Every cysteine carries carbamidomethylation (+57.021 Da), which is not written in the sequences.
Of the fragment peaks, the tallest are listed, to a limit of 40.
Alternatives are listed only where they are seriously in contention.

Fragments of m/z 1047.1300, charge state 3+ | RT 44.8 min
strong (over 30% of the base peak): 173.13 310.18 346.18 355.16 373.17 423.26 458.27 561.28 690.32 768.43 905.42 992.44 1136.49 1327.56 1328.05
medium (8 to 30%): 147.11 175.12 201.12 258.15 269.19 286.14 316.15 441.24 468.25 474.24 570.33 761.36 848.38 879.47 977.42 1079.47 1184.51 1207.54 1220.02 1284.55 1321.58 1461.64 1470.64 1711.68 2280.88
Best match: (+43.01)-SRLQDSRSLDGLSEACGGAGSSGSAESGAGGGR [90%]
Mods: carbamylation on the N-terminus; Theoretical neutral mass: 3138.3981 Da; Precursor mass error: -9.5 ppm; Explained intensity: 41%; From protein: BLOC-1-related complex subunit 6 (BORCS6, Q96GS4); Protein positions: 161-193; Protein's organism: Homo sapiens; Measured neutral mass: 3138.368 Da; Order taken from the database: S1-C16, G28-A29
Fragment matches: {"y1": 175.12, "y4": 346.18, "y6": 474.24, "y7": 561.28, "y8": 690.32, "y9": 761.36, "y10": 848.38, "y11": 905.42, "y12": 992.44, "y13": 1079.47, "y14": 1136.49, "y15": 1207.54, "y17": 1321.58, "internal-GLS": 258.15, "internal-LDG": 286.14, "internal-SLD": 316.15, "internal-SLDG": 373.17}

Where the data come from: Species of origin: Homo sapiens. Ions fragmented via HCD.